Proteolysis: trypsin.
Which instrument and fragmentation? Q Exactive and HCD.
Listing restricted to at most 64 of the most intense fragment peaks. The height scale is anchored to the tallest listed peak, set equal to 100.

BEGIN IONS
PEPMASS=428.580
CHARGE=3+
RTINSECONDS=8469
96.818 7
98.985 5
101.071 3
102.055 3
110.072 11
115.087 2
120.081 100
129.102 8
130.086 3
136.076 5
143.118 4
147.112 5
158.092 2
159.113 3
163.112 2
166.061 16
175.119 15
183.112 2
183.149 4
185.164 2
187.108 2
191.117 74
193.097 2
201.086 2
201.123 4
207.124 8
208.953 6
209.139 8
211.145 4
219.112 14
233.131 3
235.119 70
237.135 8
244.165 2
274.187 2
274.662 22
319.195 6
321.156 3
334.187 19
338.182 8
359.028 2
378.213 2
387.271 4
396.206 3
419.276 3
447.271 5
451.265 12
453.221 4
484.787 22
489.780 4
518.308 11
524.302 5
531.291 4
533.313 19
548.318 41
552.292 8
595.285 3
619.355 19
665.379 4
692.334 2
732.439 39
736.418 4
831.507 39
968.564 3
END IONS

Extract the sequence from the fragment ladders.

From precursor m/z 428.580 and charge 3+, the neutral mass comes to 1282.718 Da.

y series from the C-terminal end, starting value H2O + H+ (19.018):
y1 175.119: +156.101 = R
y2 338.182: +163.063 = Y
y3 451.265: +113.083 = L/I
y4 548.318: +97.053 = P
y5 619.355: +71.037 = A
y6 732.439: +113.084 = L/I
y7 831.507: +99.068 = V
y8 968.564: +137.057 = H
The whole peptide (MH+) lies 315.16 above the last y ion, matching an unassigned stretch

The b series is read from the N-terminus and starts from a proton (1.007):
b2 219.112: +218.105 = a gap consistent with A + F
b4 453.221: +234.109 = a gap consistent with A + Y, or F + S, or H + P
b5 552.292: +99.071 = V
b6 665.379: +113.087 = L/I
b7 736.418: +71.039 = A

Between the cleavages of b 219.112 and y 968.564, by the precursor mass: 97.06 = P

Sequence with mass gaps: <gap 218.105>PHVLAPLYR. Each L may be isoleucine.

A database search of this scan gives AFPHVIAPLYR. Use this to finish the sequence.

- AF: calculated 218.106, observed 218.105
The peptide's calculated mass is 1282.719 Da.

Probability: 0.99
Peak identities: 110.072 -> imm(H), 120.081 -> imm(F), 136.076 -> imm(Y), 158.092 -> y1-NH3, 175.119 -> y1, 183.149 -> int(PL-CO), 191.117 -> a2, 207.124 -> int(PH-CO), 209.139 -> int(HV-CO), 211.145 -> int(PL), 219.112 -> b2, 235.119 -> int(PH), 237.135 -> int(HV), 274.662 -> y4++, 321.156 -> y2-NH3, 334.187 -> int(PHV), 338.182 -> y2, 447.271 -> int(PHVI), 451.265 -> y3, 453.221 -> b4, 484.787 -> y8++, 518.308 -> int(PHVIA), 531.291 -> y4-NH3, 533.313 -> y9++, 548.318 -> y4, 552.292 -> b5, 619.355 -> y5, 665.379 -> b6, 732.439 -> y6, 736.418 -> b7, 831.507 -> y7, 968.564 -> y8